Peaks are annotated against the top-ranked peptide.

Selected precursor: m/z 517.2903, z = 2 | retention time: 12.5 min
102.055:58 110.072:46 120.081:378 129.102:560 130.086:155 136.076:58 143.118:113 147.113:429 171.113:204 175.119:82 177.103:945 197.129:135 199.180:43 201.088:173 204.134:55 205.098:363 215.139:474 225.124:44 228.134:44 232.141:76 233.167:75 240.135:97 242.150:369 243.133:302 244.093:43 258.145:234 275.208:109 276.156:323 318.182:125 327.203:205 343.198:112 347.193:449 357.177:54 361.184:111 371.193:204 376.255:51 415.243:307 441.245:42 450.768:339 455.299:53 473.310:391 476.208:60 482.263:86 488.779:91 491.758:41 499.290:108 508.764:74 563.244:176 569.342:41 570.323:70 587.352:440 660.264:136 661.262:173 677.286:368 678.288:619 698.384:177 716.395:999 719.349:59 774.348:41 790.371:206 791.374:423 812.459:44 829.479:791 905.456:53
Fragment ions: 147.113 is y1 +K; 275.208 is y2 +K; 376.255 is y3 +T; 473.310 is y4 +P; 587.352 is y5 +N; 716.395 is y6 +E; 829.479 is y7 +I; 415.243 is y7^2; 488.779 is y8^2 +F; 205.098 is b2 +GF; 318.182 is b3 +I; 129.102 is y1-H2O; 130.086 is y1-NH3; 455.299 is y4-H2O; 569.342 is y5-H2O; 570.323 is y5-NH3; 698.384 is y6-H2O; 812.459 is y7-NH3; 177.103 is a2; 244.093 is int EN; 327.203 is int PTK; 357.177 is int IEN; 441.245 is int NPTK; 102.055 is imm(E); 120.081 is imm(F)
Call: GFIENPTKK (99%)
Modifications: none; Molecular formula: C47H76N12O14; Share of listed intensity explained: 51%; Bond coverage: 8 of 8; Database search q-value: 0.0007; From protein: Glutamyl-tRNA(Gln) amidotransferase subunit E (gatE, Q6LXT2); Location: 549-557; Taxon: Methanococcus maripaludis; Neutral mass: 1032.566 Da; Order taken from the database: none
Another precursor seems to contribute: ELINSDEGR (2+, m/z 516.75): 175.119 is y1; 232.141 is y2; 243.133 is b2; 361.184 is y3; 476.208 is y4; 563.244 is y5; 677.286 is y6; 790.371 is y7

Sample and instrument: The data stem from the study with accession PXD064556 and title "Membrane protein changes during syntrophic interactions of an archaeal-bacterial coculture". Species in the dataset: Nitratidesulfovibrio vulgaris str. Hildenborough and Methanococcus maripaludis S2. Sample conditions: treatment: monoculture; material: whole cells; medium: CCMA medium, anaerobic, 37 °C; time: stationary phase. Enzyme used for proteolysis: trypsin. For these measurements the instrument was Orbitrap Exploris 480 and fragmentation was done by HCD.